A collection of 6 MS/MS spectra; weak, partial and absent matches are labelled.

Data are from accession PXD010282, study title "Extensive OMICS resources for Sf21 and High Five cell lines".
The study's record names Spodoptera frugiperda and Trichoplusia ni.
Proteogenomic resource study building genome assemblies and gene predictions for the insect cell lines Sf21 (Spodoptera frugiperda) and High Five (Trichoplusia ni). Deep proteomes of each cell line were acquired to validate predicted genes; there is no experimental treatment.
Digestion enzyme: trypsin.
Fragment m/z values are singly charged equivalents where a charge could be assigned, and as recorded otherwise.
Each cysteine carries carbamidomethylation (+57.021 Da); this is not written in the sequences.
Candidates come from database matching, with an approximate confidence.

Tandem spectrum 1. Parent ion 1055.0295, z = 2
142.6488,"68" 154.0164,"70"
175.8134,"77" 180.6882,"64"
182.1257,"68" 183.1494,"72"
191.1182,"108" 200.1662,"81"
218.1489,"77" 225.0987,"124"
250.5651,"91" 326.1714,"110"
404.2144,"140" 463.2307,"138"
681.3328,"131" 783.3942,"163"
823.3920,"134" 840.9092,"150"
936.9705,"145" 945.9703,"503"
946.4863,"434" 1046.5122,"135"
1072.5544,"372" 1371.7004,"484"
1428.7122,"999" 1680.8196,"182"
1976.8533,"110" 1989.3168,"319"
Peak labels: 1428.7122 [y14]; 945.9703 [y18++]; 1371.7004 [y13]; 1072.5544 [y10]; 1680.8196 [y16]; 783.3942 [y15++]; 840.9092 [y16++]; 936.9705 [y18-H2O++]; 404.2144 [y4]; 463.2307 [int PIN[Deamidated]H]; 1046.5122 [precursor-NH3++]; 681.3328 [b6]; 326.1714 [int PIN[Deamidated]]; 191.1182 [a2]; 218.1489 [y2]
Candidates, best first:
#1 AFPIN[Deamidated]HGPTTPDTLLEDAAK	90%

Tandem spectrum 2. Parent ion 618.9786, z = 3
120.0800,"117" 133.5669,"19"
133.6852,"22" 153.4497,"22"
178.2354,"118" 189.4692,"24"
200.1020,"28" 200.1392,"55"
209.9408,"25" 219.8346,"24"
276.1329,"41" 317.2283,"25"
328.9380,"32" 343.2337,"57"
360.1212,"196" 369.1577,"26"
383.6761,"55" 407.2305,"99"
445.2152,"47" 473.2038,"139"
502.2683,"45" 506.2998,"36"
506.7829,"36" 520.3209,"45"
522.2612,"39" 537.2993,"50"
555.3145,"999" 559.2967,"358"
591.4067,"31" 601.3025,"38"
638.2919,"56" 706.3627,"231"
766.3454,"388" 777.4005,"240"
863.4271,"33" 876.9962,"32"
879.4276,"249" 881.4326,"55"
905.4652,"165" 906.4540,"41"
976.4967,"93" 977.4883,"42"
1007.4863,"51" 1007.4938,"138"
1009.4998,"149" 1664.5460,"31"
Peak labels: 766.3454 [b6]; 559.2967 [y6]; 879.4276 [b7]; 777.4005 [y8]; 706.3627 [y7]; 905.4652 [y10]; 1007.4938 [b9]; 120.0800 [immonium F]; 976.4967 [y11]; 638.2919 [b5]; 383.6761 [b6++]; 502.2683 [y5]; 276.1329 [int AFG]; 200.1020 [int AGA]
Candidates, best first:
#1 [Carbamyl]-EHTLNQLAGAAFGAAGQR	85%

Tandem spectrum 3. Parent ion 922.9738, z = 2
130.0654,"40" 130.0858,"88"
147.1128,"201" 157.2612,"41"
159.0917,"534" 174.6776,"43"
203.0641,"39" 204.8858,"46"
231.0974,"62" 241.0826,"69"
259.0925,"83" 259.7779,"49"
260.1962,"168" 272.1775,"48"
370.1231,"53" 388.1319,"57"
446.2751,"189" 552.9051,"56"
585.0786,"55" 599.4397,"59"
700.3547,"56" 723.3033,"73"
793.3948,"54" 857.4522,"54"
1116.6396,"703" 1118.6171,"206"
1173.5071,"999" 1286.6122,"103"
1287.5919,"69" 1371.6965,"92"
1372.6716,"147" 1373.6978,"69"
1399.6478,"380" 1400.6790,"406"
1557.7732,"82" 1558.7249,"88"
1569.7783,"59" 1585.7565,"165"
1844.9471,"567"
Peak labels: 1173.5071 [b11]; 1116.6396 [y9]; 1844.9471 [precursor]; 159.0917 [immonium W]; 1399.6478 [b13]; 147.1128 [y1]; 446.2751 [y3]; 260.1962 [y2]; 1585.7565 [b14]; 130.0858 [y1-NH3]; 259.0925 [b2]; 241.0826 [b2-H2O]; 231.0974 [a2]; 388.1319 [b3]; 370.1231 [b3-H2O]
Candidates, best first:
#1 EEEAGNVPPIDILWIK, carrying a sodium ion in place of a proton (+21.982 Da) at an undetermined site	90%

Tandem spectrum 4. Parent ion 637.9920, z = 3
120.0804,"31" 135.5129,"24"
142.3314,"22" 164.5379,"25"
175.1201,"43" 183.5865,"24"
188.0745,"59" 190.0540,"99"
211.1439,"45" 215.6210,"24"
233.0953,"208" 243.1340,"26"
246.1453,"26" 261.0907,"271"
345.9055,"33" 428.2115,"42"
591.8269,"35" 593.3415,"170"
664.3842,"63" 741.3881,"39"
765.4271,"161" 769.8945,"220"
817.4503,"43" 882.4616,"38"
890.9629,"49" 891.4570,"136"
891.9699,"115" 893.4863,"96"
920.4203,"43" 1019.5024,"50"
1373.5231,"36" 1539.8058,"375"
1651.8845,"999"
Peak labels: 1651.8845 [y15]; 261.0907 [b2]; 769.8945 [y14++]; 233.0953 [a2]; 593.3415 [y5]; 765.4271 [y7]; 893.4863 [y8]; 664.3842 [y6]; 1019.5024 [b9]; 890.9629 [y16++]; 211.1439 [int PL]; 817.4503 [y15-H2O++]; 175.1201 [y1]; 920.4203 [b8]; 741.3881 [y13++]; 882.4616 [y16-NH3++]; 120.0804 [immonium F]; 243.1340 [int EL]
Candidates, best first:
#1 MELGEQPLVQTASAIFR + a sodium ion in place of a proton (+21.982 Da) (site open)	90%

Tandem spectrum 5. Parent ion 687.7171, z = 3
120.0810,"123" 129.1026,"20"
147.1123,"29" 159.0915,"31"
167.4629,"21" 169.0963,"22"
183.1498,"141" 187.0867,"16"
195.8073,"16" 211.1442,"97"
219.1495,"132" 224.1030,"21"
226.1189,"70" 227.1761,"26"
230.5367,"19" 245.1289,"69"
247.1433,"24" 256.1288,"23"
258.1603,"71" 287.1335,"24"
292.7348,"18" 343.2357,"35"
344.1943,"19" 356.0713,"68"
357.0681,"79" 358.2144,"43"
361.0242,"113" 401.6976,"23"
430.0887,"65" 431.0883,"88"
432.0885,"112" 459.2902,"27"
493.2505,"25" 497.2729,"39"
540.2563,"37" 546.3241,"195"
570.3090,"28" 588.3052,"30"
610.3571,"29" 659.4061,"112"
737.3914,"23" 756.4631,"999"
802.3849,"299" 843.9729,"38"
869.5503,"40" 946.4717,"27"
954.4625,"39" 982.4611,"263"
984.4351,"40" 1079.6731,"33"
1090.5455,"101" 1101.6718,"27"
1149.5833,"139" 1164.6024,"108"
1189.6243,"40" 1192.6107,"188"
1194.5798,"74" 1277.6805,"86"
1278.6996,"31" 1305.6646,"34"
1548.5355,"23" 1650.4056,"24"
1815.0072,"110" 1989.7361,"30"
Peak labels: 756.4631 [y7]; 982.4611 [b10]; 546.3241 [y5]; 1192.6107 [b12]; 183.1498 [int PI-CO]; 219.1495 [a2]; 120.0810 [immonium F]; 659.4061 [y6]; 1815.0072 [y18]; 1164.6024 [a12]; 211.1442 [int PI]; 1277.6805 [a13]; 226.1189 [int GAP]; 869.5503 [y8]; 497.2729 [int PISAQ]; 954.4625 [a10]; 843.9729 [y17++]; 1305.6646 [b13]; 1079.6731 [y10]; 147.1123 [y1]; 610.3571 [int PISAQL]; 459.2902 [y4]; 227.1761 [int II]; 287.1335 [int QGT]; 247.1433 [b2]; 169.0963 [int AP]; 129.1026 [y1-H2O]
Candidates, best first:
#1 FVQGTVAEGAPIIPISAQLK with a sodium ion in place of a proton (+21.982 Da); the site is not settled	40%

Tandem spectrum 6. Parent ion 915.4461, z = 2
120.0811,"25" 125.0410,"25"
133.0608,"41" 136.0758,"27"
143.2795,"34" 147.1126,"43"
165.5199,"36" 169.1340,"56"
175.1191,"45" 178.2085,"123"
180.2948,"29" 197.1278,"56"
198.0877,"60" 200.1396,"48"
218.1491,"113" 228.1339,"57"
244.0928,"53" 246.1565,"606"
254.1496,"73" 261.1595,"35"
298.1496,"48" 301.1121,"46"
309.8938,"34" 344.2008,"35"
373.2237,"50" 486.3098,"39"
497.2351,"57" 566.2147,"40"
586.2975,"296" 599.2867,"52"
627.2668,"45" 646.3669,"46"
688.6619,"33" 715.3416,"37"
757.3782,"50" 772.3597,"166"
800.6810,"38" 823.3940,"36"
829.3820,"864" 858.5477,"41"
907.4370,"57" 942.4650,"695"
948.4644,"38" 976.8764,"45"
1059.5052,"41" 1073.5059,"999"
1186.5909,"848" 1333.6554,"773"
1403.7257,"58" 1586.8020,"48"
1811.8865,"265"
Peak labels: 1073.5059 [y11]; 829.3820 [y9]; 1186.5909 [y12]; 1333.6554 [y13]; 942.4650 [y10]; 246.1565 [y2]; 586.2975 [y6]; 772.3597 [y8]; 254.1496 [int GPV]; 497.2351 [b5]; 228.1339 [int IGG]; 169.1340 [int PV-CO]; 197.1278 [int PV]; 244.0928 [b2]; 1586.8020 [y16]; 301.1121 [b3]; 175.1191 [y1]; 715.3416 [y7]; 261.1595 [int FL]; 120.0811 [immonium F]
Candidates, best first:
#1 N[Deamidated]QGPVFLMIGGEGPADAR	75%
#2 NQ[Deamidated]GPVFLMIGGEGPADAR	25%
The site of the modification is ambiguous.